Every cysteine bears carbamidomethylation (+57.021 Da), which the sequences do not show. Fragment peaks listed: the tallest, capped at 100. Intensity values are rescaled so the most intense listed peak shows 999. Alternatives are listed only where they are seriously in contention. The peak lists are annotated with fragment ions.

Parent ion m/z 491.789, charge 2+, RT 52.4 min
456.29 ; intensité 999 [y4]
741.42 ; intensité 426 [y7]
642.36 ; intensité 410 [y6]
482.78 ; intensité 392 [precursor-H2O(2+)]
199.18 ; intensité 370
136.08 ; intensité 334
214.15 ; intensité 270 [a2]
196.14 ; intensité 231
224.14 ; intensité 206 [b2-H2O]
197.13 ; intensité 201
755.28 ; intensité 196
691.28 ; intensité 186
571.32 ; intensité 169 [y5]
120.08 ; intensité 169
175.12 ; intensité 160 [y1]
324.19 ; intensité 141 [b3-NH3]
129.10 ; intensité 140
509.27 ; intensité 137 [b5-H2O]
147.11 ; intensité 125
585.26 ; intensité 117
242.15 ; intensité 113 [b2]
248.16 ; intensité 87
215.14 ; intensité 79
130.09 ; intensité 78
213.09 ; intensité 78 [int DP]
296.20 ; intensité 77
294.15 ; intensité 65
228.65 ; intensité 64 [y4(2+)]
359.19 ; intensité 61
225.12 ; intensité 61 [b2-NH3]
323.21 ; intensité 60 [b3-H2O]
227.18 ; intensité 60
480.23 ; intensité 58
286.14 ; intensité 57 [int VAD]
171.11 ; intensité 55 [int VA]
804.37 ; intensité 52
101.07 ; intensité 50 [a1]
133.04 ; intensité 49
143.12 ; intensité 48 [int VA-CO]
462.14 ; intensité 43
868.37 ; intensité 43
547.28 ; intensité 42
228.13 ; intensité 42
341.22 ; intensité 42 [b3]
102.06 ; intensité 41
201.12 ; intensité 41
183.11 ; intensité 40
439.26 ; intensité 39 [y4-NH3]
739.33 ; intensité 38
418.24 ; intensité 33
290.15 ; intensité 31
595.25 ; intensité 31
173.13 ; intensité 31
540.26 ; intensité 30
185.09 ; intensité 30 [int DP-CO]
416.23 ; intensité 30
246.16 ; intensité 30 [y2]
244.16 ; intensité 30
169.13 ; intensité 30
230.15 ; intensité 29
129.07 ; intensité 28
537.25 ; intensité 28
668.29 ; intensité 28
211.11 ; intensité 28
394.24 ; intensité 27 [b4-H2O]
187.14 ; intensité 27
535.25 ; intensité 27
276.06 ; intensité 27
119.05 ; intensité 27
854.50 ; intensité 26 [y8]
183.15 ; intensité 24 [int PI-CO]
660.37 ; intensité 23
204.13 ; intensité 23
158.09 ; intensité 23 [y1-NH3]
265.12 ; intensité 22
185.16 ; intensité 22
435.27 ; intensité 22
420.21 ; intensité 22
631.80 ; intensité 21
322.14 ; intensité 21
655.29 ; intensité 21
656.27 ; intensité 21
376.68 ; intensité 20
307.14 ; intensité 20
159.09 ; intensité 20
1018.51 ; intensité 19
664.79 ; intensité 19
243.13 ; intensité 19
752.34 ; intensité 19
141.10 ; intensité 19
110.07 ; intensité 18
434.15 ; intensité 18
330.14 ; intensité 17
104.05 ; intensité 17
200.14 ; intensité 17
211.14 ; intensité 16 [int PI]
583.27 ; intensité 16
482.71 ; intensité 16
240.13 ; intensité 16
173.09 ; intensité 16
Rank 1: QLVADPIAR, probability 0.99
Monoisotopic mass: 981.5607 Da
Matched intensity: 50%
Backbone bonds with an ion: 7 of 8
Observed mass: 981.563 Da

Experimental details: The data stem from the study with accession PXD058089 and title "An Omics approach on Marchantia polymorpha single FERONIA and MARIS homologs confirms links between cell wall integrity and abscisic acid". Material from Marchantia polymorpha was analysed. Conditions of this sample: run type: fraction series; material: thallus with rhizoids; pooled conditions: Tak-1, Tak-2, Mpfer-1, Mpmri-1; extract: strong cation exchange fractionation; fraction: SCX fraction 5. Protease for the digest: trypsin. Acquired on Q Exactive Plus with HCD.